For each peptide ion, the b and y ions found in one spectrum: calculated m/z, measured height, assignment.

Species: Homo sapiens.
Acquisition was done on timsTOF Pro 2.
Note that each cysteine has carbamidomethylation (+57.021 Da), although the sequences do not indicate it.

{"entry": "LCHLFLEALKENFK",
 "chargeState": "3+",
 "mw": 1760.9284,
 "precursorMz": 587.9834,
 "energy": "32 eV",
 "mz_array": [333.18, 336.17, 389.73, 408.22, 411.18, 425.25, 457.23, 489.77, 492.75, 524.26, 537.27, 546.31, 619.84, 665.36, 671.33, 676.38, 734.88, 744.91, 778.45, 784.42, 849.48, 913.46, 984.50, 1091.61, 1238.68, 1351.76],
 "intensity_array": [80, 79, 49, 40, 31, 46, 65, 32, 47, 65, 48, 50, 25, 100, 54, 54, 40, 12, 45, 10, 10, 39, 70, 24, 21, 24],
 "label": ["y5^2+", "b5^2+", "y6^2+", "y3", "b3", "y7^2+", "b7^2+", "y8^2+", "b8^2+", "b4", "y4", "y9^2+", "y10^2+", "y5", "b5", "y11^2+", "b12^2+", "y12^2+", "y6", "b6", "y7", "b7", "b8", "y9", "y10", "y11"]}

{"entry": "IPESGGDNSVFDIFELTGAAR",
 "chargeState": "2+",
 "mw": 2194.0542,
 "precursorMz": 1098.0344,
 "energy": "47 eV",
 "mz_array": [340.19, 374.21, 475.26, 484.24, 541.26, 588.35, 656.29, 1092.57, 1103.50, 1218.53, 1239.64, 1338.71, 1539.78],
 "intensity_array": [57, 100, 57, 23, 80, 86, 80, 93, 55, 91, 80, 55, 27],
 "label": ["b3", "y4", "y5", "b5", "b6", "y6", "b7", "y10", "b11", "b12", "y11", "y12", "y14"]}

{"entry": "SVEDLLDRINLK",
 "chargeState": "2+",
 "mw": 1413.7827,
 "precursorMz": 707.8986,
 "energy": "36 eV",
 "mz_array": [431.18, 544.26, 643.42, 758.45, 871.54, 984.62, 1041.56, 1155.60, 1228.69],
 "intensity_array": [100, 31, 17, 13, 45, 32, 35, 36, 16],
 "label": ["b4", "b5", "y5", "y6", "y7", "y8", "b9", "b10", "y10"]}

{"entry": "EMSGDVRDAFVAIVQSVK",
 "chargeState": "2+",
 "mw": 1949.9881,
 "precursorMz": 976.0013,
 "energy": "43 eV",
 "mz_array": [333.21, 461.27, 560.34, 744.46, 1391.66, 1490.73],
 "intensity_array": [100, 94, 21, 17, 16, 54],
 "label": ["y3", "y4", "y5", "y7", "b13", "b14"]}

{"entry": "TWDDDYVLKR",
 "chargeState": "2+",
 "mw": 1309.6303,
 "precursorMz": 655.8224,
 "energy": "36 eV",
 "mz_array": [288.13, 303.21, 403.16, 416.30, 515.37, 518.19, 633.22, 678.43, 793.46, 908.48, 1023.51],
 "intensity_array": [55, 82, 54, 37, 50, 50, 64, 52, 100, 54, 49],
 "label": ["b2", "y2", "b3", "y3", "y4", "b4", "b5", "y5", "y6", "y7", "y8"]}

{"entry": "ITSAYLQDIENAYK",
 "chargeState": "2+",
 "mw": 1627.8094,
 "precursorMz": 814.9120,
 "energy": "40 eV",
 "mz_array": [215.14, 302.17, 310.18, 373.21, 381.21, 495.26, 536.27, 624.30, 649.36, 737.38, 777.41, 852.41, 892.44, 980.47, 1093.55, 1256.62, 1327.65, 1414.68],
 "intensity_array": [51, 24, 62, 9, 33, 100, 26, 34, 43, 93, 46, 54, 25, 80, 29, 46, 11, 9],
 "label": ["b2", "b3", "y2", "b4", "y3", "y4", "b5", "y5", "b6", "y6", "b7", "y7", "b8", "y8", "y9", "y10", "y11", "y12"]}

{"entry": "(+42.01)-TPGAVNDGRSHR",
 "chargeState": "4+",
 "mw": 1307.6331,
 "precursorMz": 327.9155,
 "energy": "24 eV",
 "mz_array": [312.18, 364.18, 369.18, 399.21, 421.20, 582.29, 583.29],
 "intensity_array": [33, 14, 18, 100, 33, 35, 20],
 "label": ["y2", "y6^2+", "b4", "y3", "y7^2+", "b6", "y11^2+"]}

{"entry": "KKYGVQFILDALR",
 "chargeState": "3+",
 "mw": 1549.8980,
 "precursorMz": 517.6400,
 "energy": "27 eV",
 "mz_array": [359.24, 474.27, 477.28, 482.78, 576.35, 587.35, 700.44, 704.41, 847.50, 851.48],
 "intensity_array": [85, 100, 39, 49, 52, 95, 49, 13, 25, 13],
 "label": ["y3", "y4", "b4", "b8^2+", "b5", "y5", "y6", "b6", "y7", "b7"]}